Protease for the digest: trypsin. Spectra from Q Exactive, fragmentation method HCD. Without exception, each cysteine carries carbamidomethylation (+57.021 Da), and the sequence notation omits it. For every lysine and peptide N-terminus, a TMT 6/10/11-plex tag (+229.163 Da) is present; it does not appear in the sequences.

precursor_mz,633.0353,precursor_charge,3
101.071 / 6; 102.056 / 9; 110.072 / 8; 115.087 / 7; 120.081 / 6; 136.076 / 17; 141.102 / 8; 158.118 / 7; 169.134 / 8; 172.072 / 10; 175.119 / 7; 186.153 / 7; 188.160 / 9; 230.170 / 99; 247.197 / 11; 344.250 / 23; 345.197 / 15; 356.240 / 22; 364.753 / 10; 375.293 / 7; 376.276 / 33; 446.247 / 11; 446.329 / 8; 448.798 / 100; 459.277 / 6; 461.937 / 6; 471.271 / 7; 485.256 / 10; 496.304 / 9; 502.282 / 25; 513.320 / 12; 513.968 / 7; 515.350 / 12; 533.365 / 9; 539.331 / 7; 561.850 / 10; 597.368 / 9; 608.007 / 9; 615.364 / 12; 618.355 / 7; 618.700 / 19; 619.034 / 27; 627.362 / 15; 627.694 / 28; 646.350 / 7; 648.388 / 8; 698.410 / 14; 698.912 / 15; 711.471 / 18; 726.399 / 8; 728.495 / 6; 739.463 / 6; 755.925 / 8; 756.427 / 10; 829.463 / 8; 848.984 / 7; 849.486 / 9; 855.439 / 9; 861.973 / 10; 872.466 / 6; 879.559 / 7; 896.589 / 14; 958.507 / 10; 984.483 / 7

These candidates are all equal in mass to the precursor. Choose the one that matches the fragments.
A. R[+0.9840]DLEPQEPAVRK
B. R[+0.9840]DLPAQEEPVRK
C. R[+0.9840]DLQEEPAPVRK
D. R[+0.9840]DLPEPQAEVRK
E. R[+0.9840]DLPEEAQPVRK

Best fit: C

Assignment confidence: 85%
Annotated peaks:
imm. Q 101.071
imm. E 102.056
tag ion 230.170
y4-NH3 2+ 356.240
y4 2+ 364.753
y1 376.276
y6 2+ 448.798
b2-NH3 485.256
b2 502.282
y7 2+ 513.320
y2-NH3 515.350
b3 615.364
p-NH3 3+ 627.362
p-NH3 3+ isotope 627.694
y10 2+ 698.410
y10 2+ isotope 698.912
y4-NH3 711.471
b4-NH3 726.399
y4 728.495
y11 2+ 755.925
y11 2+ isotope 756.427
b5-NH3 855.439
b5 872.466
y6-NH3 879.559
y6 896.589
b6-NH3 984.483